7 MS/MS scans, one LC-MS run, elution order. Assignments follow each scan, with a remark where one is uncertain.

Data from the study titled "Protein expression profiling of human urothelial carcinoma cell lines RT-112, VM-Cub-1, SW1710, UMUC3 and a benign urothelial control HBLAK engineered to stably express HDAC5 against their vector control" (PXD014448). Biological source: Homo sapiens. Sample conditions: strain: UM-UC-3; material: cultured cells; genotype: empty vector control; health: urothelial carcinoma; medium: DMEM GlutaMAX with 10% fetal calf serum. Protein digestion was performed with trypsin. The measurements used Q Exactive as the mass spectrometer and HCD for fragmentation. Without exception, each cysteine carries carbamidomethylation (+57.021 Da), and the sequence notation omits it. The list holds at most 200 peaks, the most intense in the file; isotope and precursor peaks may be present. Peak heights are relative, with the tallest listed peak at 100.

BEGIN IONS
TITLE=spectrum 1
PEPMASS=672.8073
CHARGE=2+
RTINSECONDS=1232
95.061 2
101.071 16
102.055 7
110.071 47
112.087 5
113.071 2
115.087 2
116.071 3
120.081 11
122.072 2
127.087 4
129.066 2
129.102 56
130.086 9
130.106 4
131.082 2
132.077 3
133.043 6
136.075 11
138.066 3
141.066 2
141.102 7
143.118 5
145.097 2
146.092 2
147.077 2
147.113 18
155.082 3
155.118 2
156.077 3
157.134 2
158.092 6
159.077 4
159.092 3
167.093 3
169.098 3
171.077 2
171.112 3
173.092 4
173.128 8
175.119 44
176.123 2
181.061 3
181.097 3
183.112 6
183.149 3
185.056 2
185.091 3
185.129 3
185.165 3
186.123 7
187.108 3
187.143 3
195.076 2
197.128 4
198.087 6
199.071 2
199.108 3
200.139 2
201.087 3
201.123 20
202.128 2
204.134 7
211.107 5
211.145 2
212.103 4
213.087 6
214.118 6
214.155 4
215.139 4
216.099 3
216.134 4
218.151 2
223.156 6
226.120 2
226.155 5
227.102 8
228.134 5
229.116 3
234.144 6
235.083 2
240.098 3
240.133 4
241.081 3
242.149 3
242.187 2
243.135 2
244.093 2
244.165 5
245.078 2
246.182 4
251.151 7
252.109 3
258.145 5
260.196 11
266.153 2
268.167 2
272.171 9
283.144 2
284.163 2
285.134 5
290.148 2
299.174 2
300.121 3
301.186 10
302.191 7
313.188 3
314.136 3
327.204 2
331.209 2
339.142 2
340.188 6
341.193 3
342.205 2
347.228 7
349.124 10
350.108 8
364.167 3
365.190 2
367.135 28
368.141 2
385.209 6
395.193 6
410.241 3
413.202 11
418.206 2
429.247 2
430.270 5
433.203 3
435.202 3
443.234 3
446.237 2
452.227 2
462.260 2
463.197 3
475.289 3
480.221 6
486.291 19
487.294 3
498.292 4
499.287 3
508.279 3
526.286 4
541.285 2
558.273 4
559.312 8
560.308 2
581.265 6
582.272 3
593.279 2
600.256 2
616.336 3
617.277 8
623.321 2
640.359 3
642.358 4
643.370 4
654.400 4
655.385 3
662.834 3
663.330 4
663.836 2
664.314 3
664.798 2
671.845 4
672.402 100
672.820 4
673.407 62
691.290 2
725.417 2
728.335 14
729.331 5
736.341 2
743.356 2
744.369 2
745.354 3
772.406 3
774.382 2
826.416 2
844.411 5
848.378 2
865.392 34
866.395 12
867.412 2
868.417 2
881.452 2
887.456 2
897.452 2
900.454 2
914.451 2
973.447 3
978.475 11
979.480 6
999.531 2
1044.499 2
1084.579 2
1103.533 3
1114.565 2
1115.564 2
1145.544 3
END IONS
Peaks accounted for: 175.12 [y1 +R], 290.15 [y2 +D], 418.21 [y3 +Q], 581.27 [y4 +Y], 728.34 [y5 +F], 865.39 [y6 +H], 433.20 [y6++], 978.48 [y7 +L], 558.27 [y8++ +H], 367.14 [b3 +DNH], 480.22 [b4 +L], 617.28 [b5 +H], 158.09 [y1-NH3], 349.12 [b3-H2O], 350.11 [b3-NH3], 463.20 [b4-NH3], 600.26 [b5-NH3], 339.14 [a3], 452.23 [a4], 365.19 [NHL internal], 101.07 [imm. Q], 110.07 [imm. H], 112.09 [imm. R-NH3], 120.08 [imm. F], 136.08 [imm. Y], 176.12 [y1 13C], 368.14 [b3 13C], 582.27 [y4 13C], 866.40 [y6 13C], 979.48 [y7 13C]
Proposed sequence: DNHLHFYQDR - 99%
Mods: none
Calculated monoisotopic mass: 1343.6007 Da
Explained intensity: 27%

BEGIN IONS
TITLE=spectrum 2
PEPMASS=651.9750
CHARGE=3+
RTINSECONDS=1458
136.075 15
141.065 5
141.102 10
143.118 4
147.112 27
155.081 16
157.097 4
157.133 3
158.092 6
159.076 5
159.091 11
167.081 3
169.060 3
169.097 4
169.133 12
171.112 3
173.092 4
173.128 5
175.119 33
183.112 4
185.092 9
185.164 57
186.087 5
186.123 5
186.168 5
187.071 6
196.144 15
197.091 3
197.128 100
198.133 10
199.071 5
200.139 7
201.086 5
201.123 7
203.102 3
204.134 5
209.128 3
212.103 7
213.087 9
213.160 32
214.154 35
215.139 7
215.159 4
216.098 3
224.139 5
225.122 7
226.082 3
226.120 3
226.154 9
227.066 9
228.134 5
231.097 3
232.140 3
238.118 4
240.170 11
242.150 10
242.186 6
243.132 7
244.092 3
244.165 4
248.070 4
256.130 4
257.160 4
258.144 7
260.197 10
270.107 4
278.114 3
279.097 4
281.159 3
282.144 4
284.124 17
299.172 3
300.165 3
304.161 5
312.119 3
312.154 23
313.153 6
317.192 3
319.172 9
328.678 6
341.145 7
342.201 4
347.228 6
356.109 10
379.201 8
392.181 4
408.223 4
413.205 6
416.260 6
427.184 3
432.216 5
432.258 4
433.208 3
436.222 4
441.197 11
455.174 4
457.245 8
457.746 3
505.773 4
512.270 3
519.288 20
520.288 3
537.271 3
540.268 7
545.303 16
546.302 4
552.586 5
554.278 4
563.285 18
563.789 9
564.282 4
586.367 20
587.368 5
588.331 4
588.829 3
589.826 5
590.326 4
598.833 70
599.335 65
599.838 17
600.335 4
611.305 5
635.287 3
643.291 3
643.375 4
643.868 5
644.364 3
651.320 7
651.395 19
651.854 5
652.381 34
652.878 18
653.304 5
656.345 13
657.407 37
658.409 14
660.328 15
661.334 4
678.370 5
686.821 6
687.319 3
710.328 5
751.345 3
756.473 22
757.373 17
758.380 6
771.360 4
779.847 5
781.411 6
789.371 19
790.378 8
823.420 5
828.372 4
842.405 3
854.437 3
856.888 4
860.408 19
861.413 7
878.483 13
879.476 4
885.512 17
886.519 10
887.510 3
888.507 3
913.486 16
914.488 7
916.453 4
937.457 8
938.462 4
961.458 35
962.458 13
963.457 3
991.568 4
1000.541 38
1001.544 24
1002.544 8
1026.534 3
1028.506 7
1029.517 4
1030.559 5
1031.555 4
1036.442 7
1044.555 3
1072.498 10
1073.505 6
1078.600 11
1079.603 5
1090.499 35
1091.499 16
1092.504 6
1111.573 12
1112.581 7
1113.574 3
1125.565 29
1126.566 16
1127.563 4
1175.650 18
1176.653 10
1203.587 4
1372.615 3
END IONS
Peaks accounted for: 175.12 [y1 +R], 232.14 [y2 +G], 319.17 [y3 +S], 432.26 [y4 +I], 519.29 [y5 +S], 656.35 [y6 +H], 328.68 [y6++], 379.20 [y7++ +T], 913.49 [y9 +GV], 457.25 [y9++], 1028.51 [y10 +D], 1125.57 [y11 +P], 563.29 [y11++], 1372.62 [y13 +SC], 686.82 [y13++], 751.35 [y14++ +E], 779.85 [y15++ +G], 828.37 [y16++ +P], 552.59 [y16+++], 856.89 [y17++ +G], 242.15 [b2 +QI], 299.17 [b3 +G], 158.09 [y1-NH3], 554.28 [y11-H2O++], 224.14 [b2-H2O], 225.12 [b2-NH3], 281.16 [b3-H2O], 282.14 [b3-NH3], 436.22 [b5-NH3], 214.15 [a2], 215.16 [a2 13C], 457.75 [y9++ 13C], 520.29 [y5 13C], 563.79 [y11++ 13C], 687.32 [y13++ 13C], 914.49 [y9 13C], 1029.52 [y10 13C], 1126.57 [y11 13C], 1127.56 [y11 13C2]
Proposed sequence: QIGPGESCPDGVTHSISGR - 99%
Mods: only the fixed ones
Calculated monoisotopic mass: 1952.9010 Da
Explained intensity: 17%
Likely co-fragmented peptide: KPSISITTESLK/2 at m/z 652.38, with 147.11 [y1], 226.15 [b2], 260.20 [y2], 347.23 [y3], 678.37 [y6], 878.48 [y8], 991.57 [y9], 1044.56 [b10], 1078.60 [y10], 1175.65 [y11]

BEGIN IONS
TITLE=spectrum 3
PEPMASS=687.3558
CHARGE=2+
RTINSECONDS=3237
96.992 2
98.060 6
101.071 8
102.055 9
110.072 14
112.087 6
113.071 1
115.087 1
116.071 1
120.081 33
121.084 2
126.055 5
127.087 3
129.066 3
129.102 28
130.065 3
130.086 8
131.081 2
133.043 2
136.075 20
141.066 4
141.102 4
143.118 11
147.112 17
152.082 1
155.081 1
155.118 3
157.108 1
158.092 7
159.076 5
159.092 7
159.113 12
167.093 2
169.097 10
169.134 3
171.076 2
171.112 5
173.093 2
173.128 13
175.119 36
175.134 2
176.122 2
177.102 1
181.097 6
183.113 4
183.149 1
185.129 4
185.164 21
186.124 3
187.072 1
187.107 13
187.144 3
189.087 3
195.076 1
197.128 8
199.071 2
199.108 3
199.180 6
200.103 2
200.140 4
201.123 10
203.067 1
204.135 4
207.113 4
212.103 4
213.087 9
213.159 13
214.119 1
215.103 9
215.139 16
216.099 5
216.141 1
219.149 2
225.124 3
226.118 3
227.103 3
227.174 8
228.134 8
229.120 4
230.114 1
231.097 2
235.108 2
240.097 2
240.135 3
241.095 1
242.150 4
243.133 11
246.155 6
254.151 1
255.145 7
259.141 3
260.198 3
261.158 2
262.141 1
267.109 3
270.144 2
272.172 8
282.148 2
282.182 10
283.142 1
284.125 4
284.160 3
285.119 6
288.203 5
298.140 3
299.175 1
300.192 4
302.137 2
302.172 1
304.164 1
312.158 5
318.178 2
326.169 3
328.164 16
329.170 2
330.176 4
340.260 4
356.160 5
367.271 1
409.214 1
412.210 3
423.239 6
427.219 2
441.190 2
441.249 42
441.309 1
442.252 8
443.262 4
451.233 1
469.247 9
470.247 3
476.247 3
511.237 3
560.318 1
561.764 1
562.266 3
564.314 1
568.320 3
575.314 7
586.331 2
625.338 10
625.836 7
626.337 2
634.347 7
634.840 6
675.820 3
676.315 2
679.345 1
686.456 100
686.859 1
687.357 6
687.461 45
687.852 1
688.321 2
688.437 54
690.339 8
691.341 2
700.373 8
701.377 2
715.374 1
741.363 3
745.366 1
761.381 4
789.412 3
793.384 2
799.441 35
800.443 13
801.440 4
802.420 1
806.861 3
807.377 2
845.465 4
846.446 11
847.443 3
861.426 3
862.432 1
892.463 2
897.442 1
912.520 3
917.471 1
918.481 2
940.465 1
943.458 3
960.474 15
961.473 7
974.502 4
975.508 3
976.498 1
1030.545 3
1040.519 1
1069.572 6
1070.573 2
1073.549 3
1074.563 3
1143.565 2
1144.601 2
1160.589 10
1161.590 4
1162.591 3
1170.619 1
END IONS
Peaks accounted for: no assignments
Proposed sequence: no peptide assigned

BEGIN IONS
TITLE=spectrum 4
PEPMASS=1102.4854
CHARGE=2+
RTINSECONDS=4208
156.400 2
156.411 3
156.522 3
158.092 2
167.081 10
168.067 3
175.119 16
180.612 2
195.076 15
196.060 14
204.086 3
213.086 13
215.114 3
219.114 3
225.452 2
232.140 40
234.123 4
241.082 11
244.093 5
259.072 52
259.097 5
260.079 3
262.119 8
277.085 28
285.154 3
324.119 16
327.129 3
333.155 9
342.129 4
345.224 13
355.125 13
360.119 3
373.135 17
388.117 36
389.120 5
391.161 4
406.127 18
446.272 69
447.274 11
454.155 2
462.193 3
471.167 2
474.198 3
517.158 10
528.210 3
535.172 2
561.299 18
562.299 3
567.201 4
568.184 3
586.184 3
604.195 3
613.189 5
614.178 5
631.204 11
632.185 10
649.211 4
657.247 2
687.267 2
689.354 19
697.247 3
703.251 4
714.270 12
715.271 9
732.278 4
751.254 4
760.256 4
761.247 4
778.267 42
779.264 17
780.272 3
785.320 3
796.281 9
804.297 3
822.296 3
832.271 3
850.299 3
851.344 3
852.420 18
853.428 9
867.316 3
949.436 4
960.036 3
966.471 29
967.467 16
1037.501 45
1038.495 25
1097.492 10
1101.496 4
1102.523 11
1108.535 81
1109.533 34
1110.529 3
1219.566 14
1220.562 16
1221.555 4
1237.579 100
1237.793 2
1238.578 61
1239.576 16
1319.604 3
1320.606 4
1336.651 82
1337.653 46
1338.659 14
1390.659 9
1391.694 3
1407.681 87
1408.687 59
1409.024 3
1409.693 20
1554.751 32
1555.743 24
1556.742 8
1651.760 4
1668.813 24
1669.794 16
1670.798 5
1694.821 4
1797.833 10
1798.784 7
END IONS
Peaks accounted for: no assignments
Proposed sequence: unidentified

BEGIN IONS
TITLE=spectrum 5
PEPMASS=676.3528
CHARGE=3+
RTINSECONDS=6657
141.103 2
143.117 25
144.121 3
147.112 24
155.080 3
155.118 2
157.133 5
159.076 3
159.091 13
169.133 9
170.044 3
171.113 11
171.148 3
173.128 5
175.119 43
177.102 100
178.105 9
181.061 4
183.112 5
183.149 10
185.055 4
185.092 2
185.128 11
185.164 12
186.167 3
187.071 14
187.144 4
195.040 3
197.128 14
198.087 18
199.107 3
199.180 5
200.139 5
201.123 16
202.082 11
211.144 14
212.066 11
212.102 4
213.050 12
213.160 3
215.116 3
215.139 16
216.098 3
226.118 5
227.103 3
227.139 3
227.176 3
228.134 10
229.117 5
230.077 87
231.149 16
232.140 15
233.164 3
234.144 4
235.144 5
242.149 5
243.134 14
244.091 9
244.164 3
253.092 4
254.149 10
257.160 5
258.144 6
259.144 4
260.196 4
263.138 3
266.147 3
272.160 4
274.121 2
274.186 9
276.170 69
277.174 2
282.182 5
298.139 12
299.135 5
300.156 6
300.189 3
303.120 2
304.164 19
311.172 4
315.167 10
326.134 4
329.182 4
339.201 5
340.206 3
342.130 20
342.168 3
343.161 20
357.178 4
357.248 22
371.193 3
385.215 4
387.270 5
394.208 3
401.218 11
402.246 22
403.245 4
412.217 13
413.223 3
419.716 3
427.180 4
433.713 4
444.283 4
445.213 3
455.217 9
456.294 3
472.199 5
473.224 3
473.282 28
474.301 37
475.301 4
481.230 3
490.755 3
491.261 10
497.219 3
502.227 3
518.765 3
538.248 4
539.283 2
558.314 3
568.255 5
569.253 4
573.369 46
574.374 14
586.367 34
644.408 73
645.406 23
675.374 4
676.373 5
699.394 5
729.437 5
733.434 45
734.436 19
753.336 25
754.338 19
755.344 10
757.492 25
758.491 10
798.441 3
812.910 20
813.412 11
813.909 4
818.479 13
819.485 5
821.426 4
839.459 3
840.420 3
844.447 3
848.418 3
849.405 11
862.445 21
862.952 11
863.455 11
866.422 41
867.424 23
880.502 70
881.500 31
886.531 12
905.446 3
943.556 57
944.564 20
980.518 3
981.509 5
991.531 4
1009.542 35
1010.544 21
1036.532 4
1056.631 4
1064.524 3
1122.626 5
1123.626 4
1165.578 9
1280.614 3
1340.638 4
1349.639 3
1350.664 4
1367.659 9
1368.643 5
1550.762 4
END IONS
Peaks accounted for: no assignments
Proposed sequence: unidentified

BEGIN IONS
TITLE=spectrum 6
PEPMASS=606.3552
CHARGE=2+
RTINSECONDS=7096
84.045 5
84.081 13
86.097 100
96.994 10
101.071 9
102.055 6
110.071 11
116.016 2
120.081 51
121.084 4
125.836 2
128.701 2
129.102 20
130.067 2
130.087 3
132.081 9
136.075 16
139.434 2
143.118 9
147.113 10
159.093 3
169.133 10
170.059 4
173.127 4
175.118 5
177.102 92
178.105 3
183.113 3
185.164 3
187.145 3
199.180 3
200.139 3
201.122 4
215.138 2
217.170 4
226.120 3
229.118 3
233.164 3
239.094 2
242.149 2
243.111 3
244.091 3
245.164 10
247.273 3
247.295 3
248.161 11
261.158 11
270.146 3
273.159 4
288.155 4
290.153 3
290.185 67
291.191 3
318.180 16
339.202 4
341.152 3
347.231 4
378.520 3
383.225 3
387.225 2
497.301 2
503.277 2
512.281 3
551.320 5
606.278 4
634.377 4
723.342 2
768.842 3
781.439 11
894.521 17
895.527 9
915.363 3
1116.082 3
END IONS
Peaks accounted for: 147.11 [y1 +K], 261.16 [y2 +N], 781.44 [y6], 894.52 [y7 +L], 318.18 [b3 +VAF], 129.10 [y1-H2O], 130.09 [y1-NH3], 143.12 [a2], 290.19 [a3], 84.08 [imm. K-NH3], 86.10 [imm. L/I], 110.07 [imm. H], 120.08 [imm. F], 121.08 [imm. F 13C], 291.19 [a3 13C], 895.53 [y7 13C]
Proposed sequence: VAFLRLNHNK - 90%
Mods: none
Calculated monoisotopic mass: 1210.6935 Da
Explained intensity: 52%

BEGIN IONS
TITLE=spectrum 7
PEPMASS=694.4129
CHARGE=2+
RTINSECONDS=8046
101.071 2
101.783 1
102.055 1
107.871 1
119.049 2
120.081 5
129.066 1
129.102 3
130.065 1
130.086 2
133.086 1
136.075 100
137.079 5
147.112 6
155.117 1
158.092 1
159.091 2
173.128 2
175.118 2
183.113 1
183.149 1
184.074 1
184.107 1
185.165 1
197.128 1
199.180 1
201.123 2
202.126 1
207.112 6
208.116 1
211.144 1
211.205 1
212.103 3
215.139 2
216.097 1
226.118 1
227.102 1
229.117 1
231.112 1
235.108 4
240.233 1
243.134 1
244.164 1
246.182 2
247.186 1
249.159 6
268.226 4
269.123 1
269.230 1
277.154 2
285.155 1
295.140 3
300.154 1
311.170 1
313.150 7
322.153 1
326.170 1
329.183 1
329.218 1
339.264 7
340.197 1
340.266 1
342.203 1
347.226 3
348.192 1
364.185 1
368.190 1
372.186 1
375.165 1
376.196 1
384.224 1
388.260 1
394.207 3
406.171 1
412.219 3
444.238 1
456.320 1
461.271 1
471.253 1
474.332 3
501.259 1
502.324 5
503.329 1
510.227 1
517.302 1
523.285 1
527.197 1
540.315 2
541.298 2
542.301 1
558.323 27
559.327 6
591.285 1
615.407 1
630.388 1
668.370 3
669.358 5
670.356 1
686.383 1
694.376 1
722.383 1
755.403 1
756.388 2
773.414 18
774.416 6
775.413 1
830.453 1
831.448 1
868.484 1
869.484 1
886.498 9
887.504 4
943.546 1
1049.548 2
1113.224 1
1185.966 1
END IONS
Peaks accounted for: 147.11 [y1 +K], 246.18 [y2 +V], 615.41 [y5 +LQK], 444.24 [b4], 773.41 [b7 +VTE], 886.50 [b8 +L], 129.10 [y1-H2O], 130.09 [y1-NH3], 326.17 [b3-NH3], 755.40 [b7-H2O], 756.39 [b7-NH3], 868.48 [b8-H2O], 101.07 [imm. Q], 102.06 [imm. E], 247.19 [y2 13C], 774.42 [b7 13C], 775.41 [b7 13C2], 869.48 [b8-H2O 13C], 887.50 [b8 13C]
Proposed sequence: IQTTVTELQKVK - 65% / SISERLSVLKGAK - 5% / other - 30%
Different peptides fit this precursor.